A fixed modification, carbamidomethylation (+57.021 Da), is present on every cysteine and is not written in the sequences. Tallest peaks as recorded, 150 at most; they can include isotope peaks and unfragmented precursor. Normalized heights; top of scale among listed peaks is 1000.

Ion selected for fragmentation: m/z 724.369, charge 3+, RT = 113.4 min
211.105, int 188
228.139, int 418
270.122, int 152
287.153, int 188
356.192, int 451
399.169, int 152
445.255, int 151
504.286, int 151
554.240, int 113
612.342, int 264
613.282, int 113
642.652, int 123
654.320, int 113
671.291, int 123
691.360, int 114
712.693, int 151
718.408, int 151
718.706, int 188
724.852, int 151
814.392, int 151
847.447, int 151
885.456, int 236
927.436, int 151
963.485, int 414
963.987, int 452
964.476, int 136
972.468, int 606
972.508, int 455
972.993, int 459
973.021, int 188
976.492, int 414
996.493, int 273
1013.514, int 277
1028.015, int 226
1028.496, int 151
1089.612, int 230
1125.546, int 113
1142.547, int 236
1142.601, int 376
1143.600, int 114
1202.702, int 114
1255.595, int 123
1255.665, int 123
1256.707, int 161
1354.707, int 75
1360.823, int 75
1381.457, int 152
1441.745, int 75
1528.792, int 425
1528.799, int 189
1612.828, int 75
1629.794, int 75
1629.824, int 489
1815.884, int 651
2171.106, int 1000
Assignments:
612.342 y5
885.456 y7
1013.514 y8
1142.547 y9
1255.665 y10
1354.707 y11
1441.745 y12
1528.792 y13
1629.824 y14
1815.884 y15
972.468 y16^2+
356.192 b3
996.493 y8-NH3
1125.546 y9-NH3
1612.828 y14-NH3
963.485 y16-H2O^2+
1028.015 y17-NH3^2+
211.105 b2-NH3
718.706 precursor-NH3^3+
963.987 y16-H2O^2+ 13C
Rank 1: VQQWTSSVIEQCLNHLTK, very strong, 99%
Modifications: only the fixed ones
Chemical formula: C94H151N27O30S
Explained intensity: 45%
Protein: Dynein molecular motor protein light chain (D915_005255, A0A4E0R9B3)
Position in protein: 39-56
Species: Fasciola hepatica
Measured neutral mass: 2170.085 Da
Residues whose order the peaks leave open: V1-Q2, C12-L13, N14-K18

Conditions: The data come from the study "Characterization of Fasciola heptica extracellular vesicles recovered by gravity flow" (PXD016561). The sample under study is from Fasciola hepatica. The study characterises the protein cargo of extracellular vesicles released in vitro by adult Fasciola hepatica and isolated by a gravity flow dialysis method, comparing it with vesicles from differential centrifugation, and tests their immunomodulatory effects on murine dendritic cells. The deposited data are a shotgun proteomics identification of the gravity-flow vesicles. Sample conditions: material: extracellular vesicles from excretory-secretory products; time: adult stage, 5 h culture; extract: gravity flow dialysis isolation. Cleavage enzyme: trypsin.